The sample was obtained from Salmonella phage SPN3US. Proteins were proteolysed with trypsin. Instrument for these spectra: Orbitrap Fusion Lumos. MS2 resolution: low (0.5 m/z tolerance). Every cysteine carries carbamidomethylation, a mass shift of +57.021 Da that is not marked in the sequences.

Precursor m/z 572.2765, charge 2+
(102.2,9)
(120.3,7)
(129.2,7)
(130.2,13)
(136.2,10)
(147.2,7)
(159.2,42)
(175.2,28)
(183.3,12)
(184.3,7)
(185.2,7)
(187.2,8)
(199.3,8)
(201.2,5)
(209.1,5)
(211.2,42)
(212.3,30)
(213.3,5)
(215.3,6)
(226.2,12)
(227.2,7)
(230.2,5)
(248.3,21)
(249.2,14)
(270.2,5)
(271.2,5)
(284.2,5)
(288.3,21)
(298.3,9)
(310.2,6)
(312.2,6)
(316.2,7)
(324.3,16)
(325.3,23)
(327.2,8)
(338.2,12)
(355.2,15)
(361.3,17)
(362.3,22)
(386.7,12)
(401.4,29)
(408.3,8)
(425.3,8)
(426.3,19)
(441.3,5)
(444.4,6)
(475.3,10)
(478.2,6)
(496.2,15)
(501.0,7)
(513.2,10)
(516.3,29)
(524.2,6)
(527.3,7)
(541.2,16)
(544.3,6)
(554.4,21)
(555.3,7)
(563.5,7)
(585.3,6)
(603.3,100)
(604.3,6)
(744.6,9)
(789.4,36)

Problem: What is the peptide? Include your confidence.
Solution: (-17.03)-QNEWSDLLR
Confidence: high, 99%

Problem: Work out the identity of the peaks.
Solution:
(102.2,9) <?>
(120.3,7) <?>
(129.2,7) <?>
(130.2,13) <?>
(136.2,10) <?>
(147.2,7) <?>
(159.2,42) <immonium W>
(175.2,28) <y1>
(183.3,12) <?>
(184.3,7) <?>
(185.2,7) <?>
(187.2,8) <?>
(199.3,8) <?>
(201.2,5) <?>
(209.1,5) <b2-NH3>
(211.2,42) <?>
(212.3,30) <?>
(213.3,5) <?>
(215.3,6) <?>
(226.2,12) <b2>
(227.2,7) <?>
(230.2,5) <?>
(248.3,21) <?>
(249.2,14) <?>
(270.2,5) <y2-H2O>
(271.2,5) <y2-NH3>
(284.2,5) <?>
(288.3,21) <y2>
(298.3,9) <?>
(310.2,6) <?>
(312.2,6) <?>
(316.2,7) <?>
(324.3,16) <?>
(325.3,23) <?>
(327.2,8) <a3>
(338.2,12) <b3-NH3>
(355.2,15) <b3>
(361.3,17) <?>
(362.3,22) <?>
(386.7,12) <?>
(401.4,29) <y3>
(408.3,8) <?>
(425.3,8) <?>
(426.3,19) <?>
(441.3,5) <?>
(444.4,6) <?>
(475.3,10) <?>
(478.2,6) <?>
(496.2,15) <?>
(501.0,7) <?>
(513.2,10) <a4>
(516.3,29) <y4>
(524.2,6) <b4-NH3>
(527.3,7) <?>
(541.2,16) <b4>
(544.3,6) <?>
(554.4,21) <?>
(555.3,7) <?>
(563.5,7) <?>
(585.3,6) <y5-H2O>
(603.3,100) <y5>
(604.3,6) <y5 iso1>
(744.6,9) <?>
(789.4,36) <y6>

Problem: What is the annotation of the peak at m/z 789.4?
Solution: Peak m/z 789.4 -> y6: the last 6 residues (WSDLLR), charge 1+.